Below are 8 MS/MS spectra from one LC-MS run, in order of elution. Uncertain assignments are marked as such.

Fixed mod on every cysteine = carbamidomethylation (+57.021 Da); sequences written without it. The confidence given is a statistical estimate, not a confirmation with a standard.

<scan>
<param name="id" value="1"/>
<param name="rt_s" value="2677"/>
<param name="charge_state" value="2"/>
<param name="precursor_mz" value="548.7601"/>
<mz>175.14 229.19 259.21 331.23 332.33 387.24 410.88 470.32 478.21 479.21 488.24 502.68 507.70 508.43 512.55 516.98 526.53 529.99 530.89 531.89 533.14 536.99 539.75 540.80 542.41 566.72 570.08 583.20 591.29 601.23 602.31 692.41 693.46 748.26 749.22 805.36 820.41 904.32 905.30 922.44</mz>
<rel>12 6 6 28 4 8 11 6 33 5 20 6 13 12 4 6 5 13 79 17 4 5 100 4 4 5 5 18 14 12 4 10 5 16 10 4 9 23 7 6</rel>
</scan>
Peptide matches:
1. EM[Oxidation]QTLM[Oxidation]GVR [0.99]
Explained intensity: 59%
Labelled peaks:
- 175.14: y1
- 331.23: y3
- 478.21: y4
- 591.29: y5
- 692.41: y6
- 820.41: y7
- 410.88: y7(2+)
- 922.44: b8
- 259.21: b2-H2O
- 387.24: b3-H2O
- 488.24: b4-H2O
- 601.23: b5-H2O
- 748.26: b6-H2O
- 805.36: b7-H2O
- 904.32: b8-H2O
- 539.75: precursor-H2O(2+)
- 479.21: y4 M+1
- 693.46: y6 M+1
- 749.22: b6-H2O M+1

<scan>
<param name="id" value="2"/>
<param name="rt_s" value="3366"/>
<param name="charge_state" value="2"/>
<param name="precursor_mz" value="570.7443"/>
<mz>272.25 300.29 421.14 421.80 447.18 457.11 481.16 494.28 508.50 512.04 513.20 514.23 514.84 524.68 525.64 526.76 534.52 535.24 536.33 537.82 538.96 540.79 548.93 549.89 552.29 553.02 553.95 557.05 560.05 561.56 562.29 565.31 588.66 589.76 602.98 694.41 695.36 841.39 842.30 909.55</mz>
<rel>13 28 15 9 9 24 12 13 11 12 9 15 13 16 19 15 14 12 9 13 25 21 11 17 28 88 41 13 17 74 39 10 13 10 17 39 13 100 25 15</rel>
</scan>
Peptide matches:
1. LWM[Oxidation]EAM[Oxidation]DGR [0.99]
Explained intensity: 38%
Labelled peaks:
- 494.28: y4
- 565.31: y5
- 694.41: y6
- 841.39: y7
- 300.29: b2
- 447.18: b3
- 909.55: b7
- 272.25: a2
- 561.56: precursor-H2O(2+)
- 695.36: y6 M+1
- 842.30: y7 M+1

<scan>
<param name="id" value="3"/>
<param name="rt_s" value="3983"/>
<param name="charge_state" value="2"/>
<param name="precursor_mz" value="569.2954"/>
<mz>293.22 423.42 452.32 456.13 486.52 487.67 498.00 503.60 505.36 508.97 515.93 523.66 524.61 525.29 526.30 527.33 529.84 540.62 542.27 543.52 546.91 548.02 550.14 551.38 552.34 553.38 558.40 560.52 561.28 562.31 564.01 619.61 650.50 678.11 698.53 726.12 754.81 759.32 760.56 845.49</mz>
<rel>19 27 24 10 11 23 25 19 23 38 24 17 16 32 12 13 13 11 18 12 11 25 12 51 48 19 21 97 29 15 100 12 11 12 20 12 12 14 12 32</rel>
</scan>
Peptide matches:
1. DPM[Oxidation]RPPGPVR [0.60]
Labelled peaks:
- 525.29: y5
- 560.52: precursor-H2O(2+)
- 526.30: y5 M+1

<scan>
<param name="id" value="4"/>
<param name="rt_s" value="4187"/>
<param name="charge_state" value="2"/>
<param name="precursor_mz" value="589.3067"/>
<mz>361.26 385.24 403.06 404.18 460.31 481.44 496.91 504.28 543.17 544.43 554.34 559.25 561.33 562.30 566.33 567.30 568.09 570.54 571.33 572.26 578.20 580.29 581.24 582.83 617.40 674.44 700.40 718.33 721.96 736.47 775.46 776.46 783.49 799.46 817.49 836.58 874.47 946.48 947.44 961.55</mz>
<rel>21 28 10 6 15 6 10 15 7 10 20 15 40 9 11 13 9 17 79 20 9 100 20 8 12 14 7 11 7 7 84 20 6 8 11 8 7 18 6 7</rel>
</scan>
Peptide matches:
1. DTSVTLTVEGR [0.99]
Explained intensity: 60%
Labelled peaks:
- 361.26: y3
- 460.31: y4
- 561.33: y5
- 674.44: y6
- 775.46: y7
- 874.47: y8
- 961.55: y9
- 481.44: y9(2+)
- 504.28: b5
- 617.40: b6
- 718.33: b7
- 817.49: b8
- 946.48: b9
- 385.24: b4-H2O
- 700.40: b7-H2O
- 799.46: b8-H2O
- 580.29: precursor-H2O(2+)
- 562.30: y5 M+1
- 776.46: y7 M+1
- 947.44: b9 M+1

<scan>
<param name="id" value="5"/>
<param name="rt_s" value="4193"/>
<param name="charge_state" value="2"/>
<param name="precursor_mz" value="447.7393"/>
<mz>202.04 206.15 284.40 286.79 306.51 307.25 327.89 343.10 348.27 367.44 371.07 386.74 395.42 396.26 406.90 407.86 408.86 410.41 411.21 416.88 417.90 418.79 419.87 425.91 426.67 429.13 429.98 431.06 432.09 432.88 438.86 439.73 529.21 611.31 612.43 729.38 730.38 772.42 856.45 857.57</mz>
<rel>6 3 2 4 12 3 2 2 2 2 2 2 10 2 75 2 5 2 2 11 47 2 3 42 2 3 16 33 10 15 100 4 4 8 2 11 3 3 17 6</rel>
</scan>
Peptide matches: unidentified

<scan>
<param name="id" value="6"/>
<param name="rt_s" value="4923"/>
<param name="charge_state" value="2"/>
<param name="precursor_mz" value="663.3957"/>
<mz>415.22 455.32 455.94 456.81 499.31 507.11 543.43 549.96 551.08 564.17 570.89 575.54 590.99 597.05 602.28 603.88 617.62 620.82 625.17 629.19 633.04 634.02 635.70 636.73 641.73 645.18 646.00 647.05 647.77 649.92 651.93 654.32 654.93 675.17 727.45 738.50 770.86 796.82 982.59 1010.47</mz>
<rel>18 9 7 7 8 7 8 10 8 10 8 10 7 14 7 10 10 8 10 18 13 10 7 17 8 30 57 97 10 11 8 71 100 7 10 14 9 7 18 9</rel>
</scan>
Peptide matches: not identified

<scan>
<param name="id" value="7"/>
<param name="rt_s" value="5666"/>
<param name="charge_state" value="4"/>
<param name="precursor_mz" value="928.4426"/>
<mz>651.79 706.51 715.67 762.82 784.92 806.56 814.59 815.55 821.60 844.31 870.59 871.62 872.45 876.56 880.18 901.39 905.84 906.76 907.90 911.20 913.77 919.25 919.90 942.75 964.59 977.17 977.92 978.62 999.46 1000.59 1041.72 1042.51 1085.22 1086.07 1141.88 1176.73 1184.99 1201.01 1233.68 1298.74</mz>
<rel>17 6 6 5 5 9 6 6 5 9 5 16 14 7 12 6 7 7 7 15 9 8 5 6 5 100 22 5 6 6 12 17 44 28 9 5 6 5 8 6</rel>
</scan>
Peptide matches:
1. LLDKDDSVIVEDSLSEPLGYCDGSGPEPHSPGGIR [0.90]
Explained intensity: 49%
Labelled peaks:
- 977.17: y19(2+)
- 651.79: y19(3+)
- 1041.72: y20(2+)
- 1085.22: y21(2+)
- 1184.99: y23(2+)
- 999.46: b9
- 815.55: b15(2+)
- 880.18: b16(2+)
- 1042.51: b29(3+)
- 1233.68: y24-H2O(2+)
- 1141.88: y22(2+) or b33(3+)

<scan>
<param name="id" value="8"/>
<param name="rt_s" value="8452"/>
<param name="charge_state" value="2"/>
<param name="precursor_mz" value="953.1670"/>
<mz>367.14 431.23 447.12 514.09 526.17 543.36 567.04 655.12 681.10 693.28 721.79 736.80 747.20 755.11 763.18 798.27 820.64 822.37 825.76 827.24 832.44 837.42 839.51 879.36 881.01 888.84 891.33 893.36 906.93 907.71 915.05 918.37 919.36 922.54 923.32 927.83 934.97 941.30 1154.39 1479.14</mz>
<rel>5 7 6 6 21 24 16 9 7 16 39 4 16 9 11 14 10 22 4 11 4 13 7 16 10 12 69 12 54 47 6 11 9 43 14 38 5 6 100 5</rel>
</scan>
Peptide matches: no reliable match

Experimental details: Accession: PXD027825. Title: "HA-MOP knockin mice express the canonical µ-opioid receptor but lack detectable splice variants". Species of origin: Mus musculus. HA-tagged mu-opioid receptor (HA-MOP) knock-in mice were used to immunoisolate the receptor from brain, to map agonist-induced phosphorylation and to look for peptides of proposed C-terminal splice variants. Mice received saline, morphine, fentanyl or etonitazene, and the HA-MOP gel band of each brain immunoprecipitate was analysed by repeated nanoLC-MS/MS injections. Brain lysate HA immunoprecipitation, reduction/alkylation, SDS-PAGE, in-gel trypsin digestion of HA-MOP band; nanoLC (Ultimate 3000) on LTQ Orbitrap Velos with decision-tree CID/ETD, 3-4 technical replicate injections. Recorded for this sample: material: brain HA immunoprecipitate, HA-MOP gel band; genotype: HA-MOP knock-in (HA-tagged Oprm1); treatment: fentanyl; dose: 300 µg/kg i.p; time: 15 min; extract: anti-HA immunoprecipitation, in-gel tryptic digest. The digest was prepared with trypsin. Spectra were acquired by CID fragmentation; the instrument was LTQ Orbitrap Velos. Fragments were measured at unit resolution, so match them within 0.5 m/z.